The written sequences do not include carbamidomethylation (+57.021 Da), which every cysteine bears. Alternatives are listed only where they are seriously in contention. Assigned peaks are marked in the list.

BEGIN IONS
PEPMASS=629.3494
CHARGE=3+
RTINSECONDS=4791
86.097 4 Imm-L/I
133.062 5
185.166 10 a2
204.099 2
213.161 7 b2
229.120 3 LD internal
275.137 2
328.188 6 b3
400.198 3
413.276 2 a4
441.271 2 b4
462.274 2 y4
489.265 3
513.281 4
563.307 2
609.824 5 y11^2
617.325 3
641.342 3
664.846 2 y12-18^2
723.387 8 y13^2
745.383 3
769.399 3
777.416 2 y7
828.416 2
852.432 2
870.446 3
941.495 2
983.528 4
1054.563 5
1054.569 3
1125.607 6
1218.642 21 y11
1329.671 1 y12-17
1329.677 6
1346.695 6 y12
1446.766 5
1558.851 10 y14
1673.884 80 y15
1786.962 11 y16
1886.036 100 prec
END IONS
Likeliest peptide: VLDIVQPTDKTVDALMK, probability 99%
Modified residues: none; Formula: C83H144N20O27S; Calculated monoisotopic mass: 1885.0231 Da; Mass error: +1.8 ppm; Explained intensity: 80%; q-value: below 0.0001; Protein: Small ribosomal subunit protein uS10 (rpsJ, Q3K5Y7); Residues: 73-89; Precursor neutral mass: 1885.026 Da; Residues the ladder does not order: P7-K10, T11-D13, A14-K17

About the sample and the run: The sample analysed here came from Pseudomonas fluorescens. Sample details: material: cells; medium: BHI broth; time: 24 h growth; extract: whole-cell lysate, tryptic digest. The proteins were cleaved with trypsin. Instrument = TripleTOF 6600.